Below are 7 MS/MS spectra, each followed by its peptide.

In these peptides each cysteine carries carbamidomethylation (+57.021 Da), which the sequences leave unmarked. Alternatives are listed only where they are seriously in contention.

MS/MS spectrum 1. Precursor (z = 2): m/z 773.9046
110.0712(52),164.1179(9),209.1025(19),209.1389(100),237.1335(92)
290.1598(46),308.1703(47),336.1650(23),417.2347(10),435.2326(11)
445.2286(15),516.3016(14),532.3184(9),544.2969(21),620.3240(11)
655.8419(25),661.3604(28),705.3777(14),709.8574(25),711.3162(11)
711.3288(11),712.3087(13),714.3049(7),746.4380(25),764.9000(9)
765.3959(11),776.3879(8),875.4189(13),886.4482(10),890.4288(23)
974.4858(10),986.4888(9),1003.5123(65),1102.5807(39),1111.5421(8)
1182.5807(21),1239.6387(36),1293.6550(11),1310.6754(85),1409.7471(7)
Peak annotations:
y4: 532.32
y5 +E: 661.36
y6 +D: 776.39
y7 +N: 890.43
y8 +L: 1003.51
y9 +V: 1102.58
y10 +H: 1239.64
y10^2: 620.32
y11 +A: 1310.68
y11^2: 655.84
y12 +V: 1409.75
y12^2: 705.38
b2 +HV: 237.13
b3 +A: 308.17
b4 +H: 445.23
b5 +V: 544.30
b8 +LND: 886.45
y8-NH3: 986.49
y11-NH3: 1293.66
b3-H2O: 290.16
a2: 209.14
a4: 417.23
a5: 516.30
parent-H2O^2: 764.90
parent-NH3^2: 765.40
internal AH: 209.10
H immonium: 110.07
Assignment: HVAHVLNDETQRK, 99%
Precursor mass error: -4.2 ppm; Share of listed intensity explained: 81%; Protein match: Pre-mRNA-splicing factor 18 (PRPF18, Q99633); Location: 301-313; Organism: Homo sapiens

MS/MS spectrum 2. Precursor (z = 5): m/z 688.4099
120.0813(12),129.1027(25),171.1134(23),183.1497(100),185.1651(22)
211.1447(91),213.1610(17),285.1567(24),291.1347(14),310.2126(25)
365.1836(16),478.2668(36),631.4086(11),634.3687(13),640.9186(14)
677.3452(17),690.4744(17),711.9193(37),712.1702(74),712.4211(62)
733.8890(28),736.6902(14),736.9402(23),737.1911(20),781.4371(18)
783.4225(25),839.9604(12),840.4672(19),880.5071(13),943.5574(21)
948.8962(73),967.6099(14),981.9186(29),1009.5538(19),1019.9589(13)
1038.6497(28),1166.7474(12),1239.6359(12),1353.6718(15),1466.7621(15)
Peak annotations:
y4: 478.27
y5 +R: 634.37
y6 +F: 781.44
y7 +V: 880.51
y8 +E: 1009.55
y10 +TE: 1239.64
y11 +N: 1353.67
y11^2: 677.35
y12 +I: 1466.76
y12^2: 733.89
y13^2 +V: 783.42
y14^2 +L: 839.96
y24^3: 948.90
y25^3 +V: 981.92
b2 +LG: 171.11
b3 +N: 285.16
y1-H2O: 129.10
b4-NH3: 365.18
internal PIV: 310.21
F immonium: 120.08
y14^2 M+1: 840.47
Assignment: LGNPIVPLNIRLFLAKLVINTEEVFRPYAK, 90%
Precursor mass error: +4.9 ppm; Share of listed intensity explained: 44%; Protein match: DNA-dependent protein kinase catalytic subunit (PRKDC, P78527); Location: 2133-2162; Organism: Homo sapiens

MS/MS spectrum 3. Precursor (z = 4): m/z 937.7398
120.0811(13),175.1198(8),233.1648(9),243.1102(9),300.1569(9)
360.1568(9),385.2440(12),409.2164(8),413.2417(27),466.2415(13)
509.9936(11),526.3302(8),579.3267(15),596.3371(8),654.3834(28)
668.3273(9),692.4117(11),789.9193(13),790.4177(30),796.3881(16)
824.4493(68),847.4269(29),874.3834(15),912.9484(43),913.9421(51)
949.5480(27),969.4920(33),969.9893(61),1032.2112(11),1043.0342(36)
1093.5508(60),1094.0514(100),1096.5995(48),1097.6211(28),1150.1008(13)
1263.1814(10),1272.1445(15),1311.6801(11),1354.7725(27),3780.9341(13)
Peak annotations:
y1 +R: 175.12
y13^2: 789.92
y14^2 +D: 847.43
y15^2 +M: 912.95
y16^2 +I: 969.49
y17^2 +F: 1043.03
y18^2 +T: 1093.55
y19^2 +L: 1150.10
b3 +LEG: 300.16
b4 +L: 413.24
b5 +I: 526.33
b6 +Q: 654.38
a4: 385.24
internal PDDLIN: 668.33
F immonium: 120.08
y16^2 M+1: 969.99
y18^2 M+1: 1094.05
Assignment: LEGLIQPDDLINQLTFIMDANQTYLVSERLER, 90%
Precursor mass error: +3.0 ppm; Share of listed intensity explained: 52%; Protein match: FAS-associated factor 2 (FAF2, Q96CS3); Location: 249-280; Organism: Homo sapiens

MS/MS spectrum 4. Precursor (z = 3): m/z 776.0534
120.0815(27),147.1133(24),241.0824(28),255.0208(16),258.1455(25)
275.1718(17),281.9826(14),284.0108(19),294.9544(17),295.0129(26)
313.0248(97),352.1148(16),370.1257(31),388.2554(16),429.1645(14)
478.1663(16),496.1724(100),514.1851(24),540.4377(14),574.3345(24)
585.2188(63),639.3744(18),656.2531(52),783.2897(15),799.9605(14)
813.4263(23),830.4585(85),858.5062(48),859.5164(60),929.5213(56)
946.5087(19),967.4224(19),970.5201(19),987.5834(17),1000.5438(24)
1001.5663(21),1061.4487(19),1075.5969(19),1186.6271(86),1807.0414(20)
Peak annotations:
y1 +K: 147.11
y2 +Q: 275.17
y3 +L: 388.26
y4 +W: 574.33
y6 +QQ: 830.46
y7 +V: 929.52
y8 +A: 1000.54
y10 +DA: 1186.63
b2 +[-17.0265]-QE: 241.08
b3 +E: 370.13
b5 +SG: 514.19
b6 +A: 585.22
b7 +A: 656.25
y2-NH3: 258.15
y6-NH3: 813.43
b3-H2O: 352.11
b5-H2O: 496.17
Assignment: [-17.0265]-QEESGAAASLNVDAAVQQWLQK, 99%
Precursor mass error: +6.3 ppm; Share of listed intensity explained: 55%; Protein match: Chitotriosidase-1 (CHIT1, Q13231); Location: 232-253; Organism: Homo sapiens

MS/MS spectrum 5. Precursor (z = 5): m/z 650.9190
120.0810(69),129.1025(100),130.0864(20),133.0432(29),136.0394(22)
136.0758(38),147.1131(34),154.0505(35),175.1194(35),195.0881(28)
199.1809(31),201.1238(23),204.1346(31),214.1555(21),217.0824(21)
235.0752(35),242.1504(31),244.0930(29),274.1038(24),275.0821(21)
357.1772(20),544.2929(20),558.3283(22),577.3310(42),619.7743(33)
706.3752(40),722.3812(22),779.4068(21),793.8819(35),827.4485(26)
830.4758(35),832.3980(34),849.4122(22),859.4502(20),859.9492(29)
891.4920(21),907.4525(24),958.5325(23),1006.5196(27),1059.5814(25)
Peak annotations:
y1 +R: 175.12
y5: 577.33
y6 +E: 706.38
y8 +GK: 891.49
y9 +D: 1006.52
y13^2: 793.88
y15^2 +VQ: 907.45
b5: 558.33
b7 +CN: 832.40
internal GAL: 242.15
internal DGA: 244.09
internal TDG: 274.10
internal DGAL: 357.18
F immonium: 120.08
C(cam) immonium: 133.04
Assignment: KTQTVCNFTDGALVQHQEWDGKESTITR isolated at M+1, 90%
Share of listed intensity explained: 40%; Protein match: Fatty acid-binding protein 5 (FABP5, Q01469); Location: 82-109; Organism: Homo sapiens

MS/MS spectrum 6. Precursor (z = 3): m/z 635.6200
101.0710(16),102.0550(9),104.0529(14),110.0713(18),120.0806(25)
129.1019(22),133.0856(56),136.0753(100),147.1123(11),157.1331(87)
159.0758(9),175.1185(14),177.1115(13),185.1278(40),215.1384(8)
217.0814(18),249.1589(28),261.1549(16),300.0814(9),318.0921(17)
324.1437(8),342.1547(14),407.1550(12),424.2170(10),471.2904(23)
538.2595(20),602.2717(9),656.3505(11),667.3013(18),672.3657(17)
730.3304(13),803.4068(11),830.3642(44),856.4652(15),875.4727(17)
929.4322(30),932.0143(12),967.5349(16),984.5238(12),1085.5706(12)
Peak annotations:
y1 +K: 147.11
y2 +N: 261.15
y3 +Y: 424.22
y4 +N: 538.26
y5 +E: 667.30
y6 +Y: 830.36
y7 +V: 929.43
b2 +AL: 185.13
y1-H2O: 129.10
a2: 157.13
internal TL: 215.14
internal DSD-H2O: 300.08
internal DSD: 318.09
internal YEN: 407.16
E immonium: 102.06
M immonium: 104.05
Y immonium: 136.08
Assignment: ALDSDMQ[+0.9840]TLVYENYNK, 90%; or ALDSDMQTLVYENYNK isolated at M+1, 5%
Precursor mass error: -6.7 ppm; Share of listed intensity explained: 55%; Protein match: Vacuolar protein sorting-associated protein 51 homolog (VPS51, Q9UID3); Location: 99-114; Organism: Homo sapiens

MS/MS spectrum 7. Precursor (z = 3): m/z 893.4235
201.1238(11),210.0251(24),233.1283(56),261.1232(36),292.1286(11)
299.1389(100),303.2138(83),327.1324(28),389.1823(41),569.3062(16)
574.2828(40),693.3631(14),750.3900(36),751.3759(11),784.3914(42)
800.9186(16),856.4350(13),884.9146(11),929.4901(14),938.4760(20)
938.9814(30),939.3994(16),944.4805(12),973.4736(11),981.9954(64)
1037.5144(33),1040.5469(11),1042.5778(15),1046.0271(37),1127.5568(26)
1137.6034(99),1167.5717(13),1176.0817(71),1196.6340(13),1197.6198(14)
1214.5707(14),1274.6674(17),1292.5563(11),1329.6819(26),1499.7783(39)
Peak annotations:
y2 +KR: 303.21
y5 +FQD: 693.36
y8 +SFL: 1040.55
y9 +P: 1137.60
y9^2: 569.31
y10 +H: 1274.67
y12 +PQ: 1499.78
y12^2: 750.39
y13^2 +T: 800.92
y15^2 +FQ: 938.48
y16^2 +S: 982.00
y17^2 +Q: 1046.03
y18^2 +Y: 1127.56
y19^2 +P: 1176.08
y19^3: 784.39
b2 +YY: 327.13
y14-NH3^2: 856.44
y16-NH3^2: 973.47
y17-NH3^2: 1037.51
y19-NH3^2: 1167.57
a2: 299.14
internal YP-CO: 233.13
internal YP: 261.12
internal YQ: 292.13
internal PYQ: 389.18
y15^2 M+1: 938.98
Assignment: YYPYQSFQTPQHPSFLFQDKR isolated at M+1, 90%
Share of listed intensity explained: 81%; Protein match: Galectin-3-binding protein (LGALS3BP, Q08380); Location: 455-475; Organism: Homo sapiens

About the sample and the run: Origin (species): Homo sapiens. Proteins were proteolysed with trypsin. Fragmentation by HCD.